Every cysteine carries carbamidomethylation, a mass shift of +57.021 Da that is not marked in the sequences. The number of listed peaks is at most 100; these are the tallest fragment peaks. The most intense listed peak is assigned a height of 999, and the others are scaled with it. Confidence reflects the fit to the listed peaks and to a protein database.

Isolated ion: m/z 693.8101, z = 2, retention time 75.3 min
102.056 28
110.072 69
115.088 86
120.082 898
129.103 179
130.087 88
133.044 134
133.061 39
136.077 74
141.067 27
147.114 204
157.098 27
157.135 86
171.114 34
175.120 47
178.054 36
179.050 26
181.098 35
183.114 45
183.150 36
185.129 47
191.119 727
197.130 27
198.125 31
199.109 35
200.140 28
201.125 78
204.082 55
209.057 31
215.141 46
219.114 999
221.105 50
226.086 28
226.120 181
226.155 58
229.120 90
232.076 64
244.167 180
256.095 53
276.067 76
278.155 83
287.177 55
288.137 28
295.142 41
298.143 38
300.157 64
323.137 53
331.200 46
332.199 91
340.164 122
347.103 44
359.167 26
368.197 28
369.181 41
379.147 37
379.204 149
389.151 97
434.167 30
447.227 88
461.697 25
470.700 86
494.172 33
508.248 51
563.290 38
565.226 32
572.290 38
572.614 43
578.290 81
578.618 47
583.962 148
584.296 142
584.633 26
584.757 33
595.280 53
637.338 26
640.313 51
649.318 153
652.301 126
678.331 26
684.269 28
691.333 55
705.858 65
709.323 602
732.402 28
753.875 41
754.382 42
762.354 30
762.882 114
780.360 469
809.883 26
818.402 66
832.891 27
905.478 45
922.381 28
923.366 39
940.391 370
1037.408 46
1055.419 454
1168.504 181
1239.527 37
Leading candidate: FALDCAGGSETMK
Assignment confidence: confident
Calculated monoisotopic mass: 1385.5955 Da | Bonds covered: 11 of 12 | Protein: All-trans-retinol dehydrogenase [NAD(+)] ADH4 (ADH4, P08319) | Protein's organism: Homo sapiens | Precursor neutral mass: 1385.606 Da | Residues whose order the peaks leave open: F1-A2
Assigned peaks:
* 102.056 = immonium E
* 120.082 = immonium F
* 129.103 = y1-18
* 130.087 = y1-17
* 133.044 = immonium C(cam)
* 147.114 = y1
* 157.135 = internal AL-28
* 185.129 = internal AL
* 191.119 = a2
* 201.125 = internal LD-28
* 204.082 = internal CA-28
* 219.114 = b2
* 229.120 = internal LD
* 232.076 = internal CA
* 276.067 = internal DC
* 278.155 = y2
* 300.157 = internal ALD
* 332.199 = b3
* 347.103 = internal DCA
* 379.204 = y3
* 389.151 = internal LDC
* 447.227 = b4
* 461.697 = y9-18(2+)
* 470.700 = y9(2+)
* 508.248 = y4
* 584.757 = y11(2+)
* 595.280 = y5
* 652.301 = y6
* 709.323 = y7
* 762.354 = y8-18
* 780.360 = y8
* 922.381 = y9-18
* 923.366 = y9-17
* 940.391 = y9
* 1037.408 = y10-18
* 1055.419 = y10
* 1168.504 = y11

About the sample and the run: Species: Homo sapiens. The sample: method: Q Exactive, LC-MS/MS. The method of fragmentation was HCD.